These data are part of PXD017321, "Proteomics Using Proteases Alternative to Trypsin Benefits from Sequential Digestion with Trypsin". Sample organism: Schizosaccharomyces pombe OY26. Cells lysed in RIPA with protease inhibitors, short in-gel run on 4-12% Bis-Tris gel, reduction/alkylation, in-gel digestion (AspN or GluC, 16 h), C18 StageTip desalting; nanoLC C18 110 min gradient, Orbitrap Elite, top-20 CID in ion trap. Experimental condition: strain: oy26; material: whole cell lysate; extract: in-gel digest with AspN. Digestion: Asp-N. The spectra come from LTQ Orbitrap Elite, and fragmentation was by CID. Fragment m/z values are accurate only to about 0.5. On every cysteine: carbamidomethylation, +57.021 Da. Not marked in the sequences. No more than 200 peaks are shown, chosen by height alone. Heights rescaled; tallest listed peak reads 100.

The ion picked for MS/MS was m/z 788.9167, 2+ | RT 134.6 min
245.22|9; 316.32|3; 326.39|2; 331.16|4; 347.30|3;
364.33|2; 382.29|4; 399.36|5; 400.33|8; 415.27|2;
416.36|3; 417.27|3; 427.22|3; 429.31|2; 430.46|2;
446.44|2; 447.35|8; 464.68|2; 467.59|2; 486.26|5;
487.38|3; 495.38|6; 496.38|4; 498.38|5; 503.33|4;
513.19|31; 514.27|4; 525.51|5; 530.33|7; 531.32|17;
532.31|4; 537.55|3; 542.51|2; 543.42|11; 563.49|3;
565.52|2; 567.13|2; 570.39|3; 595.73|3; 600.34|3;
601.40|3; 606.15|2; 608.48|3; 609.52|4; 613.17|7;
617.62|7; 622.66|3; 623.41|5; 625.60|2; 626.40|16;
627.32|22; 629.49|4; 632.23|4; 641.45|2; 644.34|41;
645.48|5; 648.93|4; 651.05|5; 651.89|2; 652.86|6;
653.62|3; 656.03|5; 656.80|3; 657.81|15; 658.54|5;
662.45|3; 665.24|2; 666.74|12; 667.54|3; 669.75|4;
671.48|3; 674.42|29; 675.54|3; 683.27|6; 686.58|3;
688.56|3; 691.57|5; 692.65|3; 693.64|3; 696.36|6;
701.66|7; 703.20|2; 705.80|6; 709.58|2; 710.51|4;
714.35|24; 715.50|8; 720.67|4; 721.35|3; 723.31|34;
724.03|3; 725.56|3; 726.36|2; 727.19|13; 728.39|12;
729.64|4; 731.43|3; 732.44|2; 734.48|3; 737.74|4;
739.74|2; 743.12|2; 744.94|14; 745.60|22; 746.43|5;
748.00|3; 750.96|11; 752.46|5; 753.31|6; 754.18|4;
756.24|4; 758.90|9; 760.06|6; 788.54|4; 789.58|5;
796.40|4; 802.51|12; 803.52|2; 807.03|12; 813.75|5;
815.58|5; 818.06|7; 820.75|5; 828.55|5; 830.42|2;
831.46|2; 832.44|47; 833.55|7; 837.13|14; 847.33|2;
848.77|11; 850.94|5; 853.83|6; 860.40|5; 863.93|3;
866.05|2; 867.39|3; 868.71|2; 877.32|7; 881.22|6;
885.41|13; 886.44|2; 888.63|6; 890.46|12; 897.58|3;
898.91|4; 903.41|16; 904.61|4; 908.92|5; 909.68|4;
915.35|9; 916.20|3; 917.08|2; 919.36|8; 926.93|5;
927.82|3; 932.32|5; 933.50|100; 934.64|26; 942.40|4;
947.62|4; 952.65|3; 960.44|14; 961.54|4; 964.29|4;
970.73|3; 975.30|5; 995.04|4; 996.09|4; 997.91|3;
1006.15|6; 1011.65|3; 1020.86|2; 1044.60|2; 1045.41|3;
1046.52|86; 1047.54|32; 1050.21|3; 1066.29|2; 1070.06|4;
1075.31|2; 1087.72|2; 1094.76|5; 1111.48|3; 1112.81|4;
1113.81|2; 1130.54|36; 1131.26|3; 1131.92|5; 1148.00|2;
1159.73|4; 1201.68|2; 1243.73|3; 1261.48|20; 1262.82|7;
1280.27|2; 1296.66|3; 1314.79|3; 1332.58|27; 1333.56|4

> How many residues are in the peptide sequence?
It contains 16 residues.

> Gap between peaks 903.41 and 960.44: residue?
Observed difference: 57.03. Matching residue: glycine (G). Residue mass: 57.02.

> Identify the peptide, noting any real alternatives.
* DNTSIITSAGGLMALL: 0.99

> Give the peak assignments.
245.22: y2
674.42: y7
832.44: y9
933.50: y10
1046.52: y11
331.16: b3
531.32: b5
644.34: b6
903.41: b9
960.44: b10
1130.54: b12
1261.48: b13
1332.58: b14
429.31: y4-H2O
513.19: b5-H2O
626.40: b6-H2O
627.32: b6-NH3
727.19: b7-H2O
885.41: b9-H2O
745.60: y8 or b7
532.31: b5 isotope
645.48: b6 isotope
675.54: y7 isotope
833.55: y9 isotope
904.61: b9 isotope
934.64: y10 isotope
961.54: b10 isotope
1047.54: y11 isotope
1333.56: b14 isotope

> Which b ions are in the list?
b3, b5, b6, b9, b10, b12, b13 and b14.

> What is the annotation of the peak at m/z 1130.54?
Ion b12 is the peak at m/z 1130.54: the first 12 residues (DNTSIITSAGGL), charge 1+.

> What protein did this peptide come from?
26S proteasome regulatory subunit rpn2 (rpn2, O74762), residues 7 to 22.